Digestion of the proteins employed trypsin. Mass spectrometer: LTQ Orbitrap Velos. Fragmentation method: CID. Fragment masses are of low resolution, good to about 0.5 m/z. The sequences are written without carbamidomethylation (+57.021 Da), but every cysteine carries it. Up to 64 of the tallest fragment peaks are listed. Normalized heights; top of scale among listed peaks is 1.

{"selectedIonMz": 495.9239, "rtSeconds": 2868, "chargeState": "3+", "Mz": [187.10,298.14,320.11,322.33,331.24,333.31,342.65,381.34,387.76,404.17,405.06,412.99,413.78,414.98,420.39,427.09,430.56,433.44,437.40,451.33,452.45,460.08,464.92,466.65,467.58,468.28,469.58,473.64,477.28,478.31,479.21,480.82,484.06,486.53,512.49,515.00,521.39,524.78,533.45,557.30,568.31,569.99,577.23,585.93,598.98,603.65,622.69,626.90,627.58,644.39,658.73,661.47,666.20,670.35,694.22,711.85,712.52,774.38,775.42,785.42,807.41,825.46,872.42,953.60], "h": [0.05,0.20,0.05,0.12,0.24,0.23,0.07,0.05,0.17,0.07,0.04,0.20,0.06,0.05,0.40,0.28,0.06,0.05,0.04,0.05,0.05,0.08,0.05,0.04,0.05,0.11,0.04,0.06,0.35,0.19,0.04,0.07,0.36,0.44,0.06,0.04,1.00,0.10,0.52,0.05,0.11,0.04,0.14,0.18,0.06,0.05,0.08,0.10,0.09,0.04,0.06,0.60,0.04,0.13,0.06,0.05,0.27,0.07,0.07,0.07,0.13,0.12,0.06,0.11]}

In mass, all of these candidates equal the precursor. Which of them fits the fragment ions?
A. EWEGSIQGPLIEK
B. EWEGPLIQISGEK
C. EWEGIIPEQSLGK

The peptide is EWEGPLIQISGEK (B). b and y ion matches: 3 for A, 13 for B and 6 for C.

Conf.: confident
Assignments: y6-H2O++ (322.33), y6++ (331.24), y3+ (333.31), y7++ (387.76), y4+ (420.39), b8-H2O++ (468.28), b8++ (477.28), y9-H2O++ (484.06), y10++ (521.39), y5+ (533.45), b10-H2O++ (568.31), y11++ (585.93), y6+ (661.47), b6+ (712.52), b7+ (825.46), b8+ (953.60)